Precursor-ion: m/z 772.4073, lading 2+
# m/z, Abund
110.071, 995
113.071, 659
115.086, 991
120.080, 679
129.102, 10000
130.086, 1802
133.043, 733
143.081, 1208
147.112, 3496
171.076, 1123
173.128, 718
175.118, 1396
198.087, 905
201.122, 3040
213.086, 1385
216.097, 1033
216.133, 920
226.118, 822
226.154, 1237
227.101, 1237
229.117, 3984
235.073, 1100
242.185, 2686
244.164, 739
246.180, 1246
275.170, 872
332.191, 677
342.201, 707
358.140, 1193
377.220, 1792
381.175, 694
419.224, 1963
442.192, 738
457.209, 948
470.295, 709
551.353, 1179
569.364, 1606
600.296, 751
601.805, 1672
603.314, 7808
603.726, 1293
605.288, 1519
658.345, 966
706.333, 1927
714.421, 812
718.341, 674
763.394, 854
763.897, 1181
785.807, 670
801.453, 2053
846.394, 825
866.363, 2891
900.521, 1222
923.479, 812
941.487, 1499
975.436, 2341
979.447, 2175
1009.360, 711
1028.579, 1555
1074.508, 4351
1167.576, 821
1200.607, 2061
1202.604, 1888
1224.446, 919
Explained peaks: 129.10 (y1-18); 603.31 (y5); 1074.51 (y9); 229.12 (b2); 147.11 (y1); 201.12 (a2); 242.19 (internal LK); 975.44 (y8); 1202.60 (y10); 130.09 (y1-17); 377.22 (y3); 601.81 (y10^2+); 569.36 (b5); 941.49 (b8); 213.09 (internal DP); 246.18 (y2); 227.10 (internal PE); 358.14 (internal PEM); 763.90 (parent-18^2+ isotope); 551.35 (b5-18); 658.35 (y11^2+); 457.21 (internal PEMV); 763.39 (parent-18^2+); 846.39 (y7); 1167.58 (b10); 923.48 (b8-18); 470.30 (b4); 342.20 (b3); 718.34 (y6)
Plausible peptides:
- EVLKVEQDPEMVK [very high, 99%]
Monoisotopic mass: 1542.7963 Da; Precursor error: +2.4 ppm; Intensity explained: 61%; Backbone bonds with an ion: 10 of 12; Precursor neutral mass: 1542.800 Da; Residues whose order the peaks leave open: E1-V2, P9-E10

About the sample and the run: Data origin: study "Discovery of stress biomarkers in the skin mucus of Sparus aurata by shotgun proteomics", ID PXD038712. The biological material was derived from Sparus aurata. Recorded for this sample: material: skin mucus; treatment: hypoxia. Enzymatic digestion was performed using trypsin. Spectra from Q Exactive.